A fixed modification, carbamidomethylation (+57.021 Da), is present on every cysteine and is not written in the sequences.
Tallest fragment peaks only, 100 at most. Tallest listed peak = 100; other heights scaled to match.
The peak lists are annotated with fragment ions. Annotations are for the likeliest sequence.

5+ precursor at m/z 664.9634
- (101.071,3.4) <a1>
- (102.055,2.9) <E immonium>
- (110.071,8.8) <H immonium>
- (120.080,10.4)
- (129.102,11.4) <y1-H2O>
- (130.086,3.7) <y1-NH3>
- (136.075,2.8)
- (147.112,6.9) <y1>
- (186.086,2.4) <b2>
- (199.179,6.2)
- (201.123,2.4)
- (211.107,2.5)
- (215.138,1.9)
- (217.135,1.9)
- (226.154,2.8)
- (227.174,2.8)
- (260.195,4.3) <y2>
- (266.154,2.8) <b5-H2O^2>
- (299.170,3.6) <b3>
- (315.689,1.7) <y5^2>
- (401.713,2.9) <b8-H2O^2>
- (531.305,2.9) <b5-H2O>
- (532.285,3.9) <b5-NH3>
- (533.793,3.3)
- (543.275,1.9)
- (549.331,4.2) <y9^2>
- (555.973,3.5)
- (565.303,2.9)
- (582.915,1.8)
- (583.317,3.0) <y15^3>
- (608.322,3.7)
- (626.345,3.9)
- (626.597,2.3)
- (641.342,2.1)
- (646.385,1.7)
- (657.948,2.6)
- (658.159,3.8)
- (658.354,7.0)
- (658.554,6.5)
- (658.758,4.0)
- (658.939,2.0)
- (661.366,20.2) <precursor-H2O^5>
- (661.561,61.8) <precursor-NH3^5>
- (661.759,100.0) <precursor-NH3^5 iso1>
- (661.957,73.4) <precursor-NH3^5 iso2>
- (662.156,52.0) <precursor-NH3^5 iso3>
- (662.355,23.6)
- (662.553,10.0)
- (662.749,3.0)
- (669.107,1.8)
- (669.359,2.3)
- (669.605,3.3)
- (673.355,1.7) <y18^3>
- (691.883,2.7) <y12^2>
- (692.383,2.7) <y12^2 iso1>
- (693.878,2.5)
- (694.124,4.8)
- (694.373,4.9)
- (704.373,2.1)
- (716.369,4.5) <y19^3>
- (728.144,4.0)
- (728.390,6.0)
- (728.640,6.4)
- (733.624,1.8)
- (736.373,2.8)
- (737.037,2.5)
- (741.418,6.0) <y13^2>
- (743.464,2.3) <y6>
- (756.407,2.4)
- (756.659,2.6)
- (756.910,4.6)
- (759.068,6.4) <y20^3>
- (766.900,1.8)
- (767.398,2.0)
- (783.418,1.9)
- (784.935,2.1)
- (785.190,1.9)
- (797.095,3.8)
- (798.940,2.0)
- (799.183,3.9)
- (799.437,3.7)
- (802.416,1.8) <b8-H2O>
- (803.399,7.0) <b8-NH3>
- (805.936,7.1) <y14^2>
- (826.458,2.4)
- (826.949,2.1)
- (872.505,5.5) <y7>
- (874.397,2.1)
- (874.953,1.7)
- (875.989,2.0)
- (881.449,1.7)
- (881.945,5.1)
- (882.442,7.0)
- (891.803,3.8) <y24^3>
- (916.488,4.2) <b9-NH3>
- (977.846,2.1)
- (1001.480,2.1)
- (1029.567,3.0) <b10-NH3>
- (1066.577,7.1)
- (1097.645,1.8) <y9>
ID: QGLLHVGDIIKEVNGHEVGNNPKELQELLK (99%)
Chemical formula: C146H242N42O46
Precursor mass error: -2.5 ppm
Intensity explained: 65%
Protein: Protein PALS2 (PALS2, Q9NZW5)
Location: 166-195
Precursor neutral mass: 3319.781 Da

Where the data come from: Source species: Homo sapiens. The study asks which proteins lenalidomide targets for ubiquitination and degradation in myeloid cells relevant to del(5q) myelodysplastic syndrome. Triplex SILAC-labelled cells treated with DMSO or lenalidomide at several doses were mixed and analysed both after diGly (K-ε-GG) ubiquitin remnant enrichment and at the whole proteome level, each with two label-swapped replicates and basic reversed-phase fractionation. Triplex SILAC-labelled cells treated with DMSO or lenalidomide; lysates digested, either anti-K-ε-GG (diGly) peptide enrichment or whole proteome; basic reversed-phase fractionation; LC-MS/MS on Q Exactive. Recorded for this sample: extract: whole proteome; method: triplex SILAC (light/medium/heavy), basic reversed-phase fractionation, Q Exactive; silac mix: light lenalidomide 1 uM, medium lenalidomide 10 uM, heavy DMSO; fraction: 19. Cleaved with trypsin. Acquired with HCD fragmentation.